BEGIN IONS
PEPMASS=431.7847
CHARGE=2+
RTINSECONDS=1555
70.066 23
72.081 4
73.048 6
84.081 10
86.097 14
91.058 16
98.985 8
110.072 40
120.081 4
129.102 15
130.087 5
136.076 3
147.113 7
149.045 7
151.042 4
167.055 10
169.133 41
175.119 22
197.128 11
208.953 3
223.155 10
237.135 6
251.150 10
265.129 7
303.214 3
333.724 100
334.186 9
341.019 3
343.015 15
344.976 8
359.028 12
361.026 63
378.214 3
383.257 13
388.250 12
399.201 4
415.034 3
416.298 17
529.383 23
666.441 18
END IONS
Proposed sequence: PVHILKR, firm
Modified residues: none
Elemental formula: C40H71N13O8
Calculated monoisotopic mass: 861.5549 Da
Intensity explained: 63%
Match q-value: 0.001
From protein: E3 ubiquitin-protein ligase MYCBP2 (Mycbp2, Q7TPH6)
Position in protein: 1403-1409
Organism: Mus musculus
Precursor neutral mass: 861.555 Da
Peptide ends: one end was not made by the enzyme
Marked peaks: 70.066 (Imm-P), 72.081 (Imm-V), 84.081 (Imm-K-NH3), 86.097 (Imm-L/I), 110.072 (Imm-H), 169.133 (a2), 175.119 (y1), 197.128 (b2), 223.155 (internal-HI-CO), 237.135 (internal-VH), 251.150 (internal-HI), 303.214 (y2), 333.724 (y5(2+)), 334.186 (b3), 383.257 (y6(2+)), 416.298 (y3), 529.383 (y4), 666.441 (y5)

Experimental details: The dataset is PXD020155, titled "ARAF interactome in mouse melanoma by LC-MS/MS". The sample material stems from Mus musculus. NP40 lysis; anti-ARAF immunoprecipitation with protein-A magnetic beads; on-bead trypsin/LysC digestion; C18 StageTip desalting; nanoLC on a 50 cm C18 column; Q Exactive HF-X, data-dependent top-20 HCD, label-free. Conditions of this sample: strain: NRAS-mutated mouse melanoma cells; material: cultured melanoma cells; medium: HAM F-12 with 10% fetal bovine serum; extract: anti-ARAF immunoprecipitation, on-bead tryptic digest. The enzyme used for digestion was trypsin. Data were collected with HCD fragmentation on Q Exactive HF-X.